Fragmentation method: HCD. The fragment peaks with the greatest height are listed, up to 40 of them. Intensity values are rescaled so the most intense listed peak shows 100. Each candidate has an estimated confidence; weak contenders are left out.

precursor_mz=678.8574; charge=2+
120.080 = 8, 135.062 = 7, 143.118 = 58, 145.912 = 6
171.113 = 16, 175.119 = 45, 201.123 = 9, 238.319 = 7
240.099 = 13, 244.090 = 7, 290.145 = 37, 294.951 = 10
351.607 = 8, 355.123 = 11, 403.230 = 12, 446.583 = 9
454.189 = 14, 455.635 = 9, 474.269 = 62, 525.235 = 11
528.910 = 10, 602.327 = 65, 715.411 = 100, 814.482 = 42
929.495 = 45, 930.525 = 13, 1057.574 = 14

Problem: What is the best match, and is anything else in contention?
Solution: GLEQDVLQAIDR
Estimated confidence: very high, 99%

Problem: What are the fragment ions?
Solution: 715.41 -> y6, 602.33 -> y5, 474.27 -> y4, 143.12 -> a2, 175.12 -> y1, 814.48 -> y7, 290.15 -> y2, 171.11 -> b2, 1057.57 -> y9, 403.23 -> y3, 525.24 -> b5-H2O

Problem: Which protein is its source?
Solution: NCK-interacting protein with SH3 domain (NCKIPSD, Q9NZQ3), residues 58 to 69.

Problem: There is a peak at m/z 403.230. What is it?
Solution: m/z 403.230, ion y3, the last 3 residues (IDR), charge 1+.

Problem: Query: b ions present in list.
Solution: b2.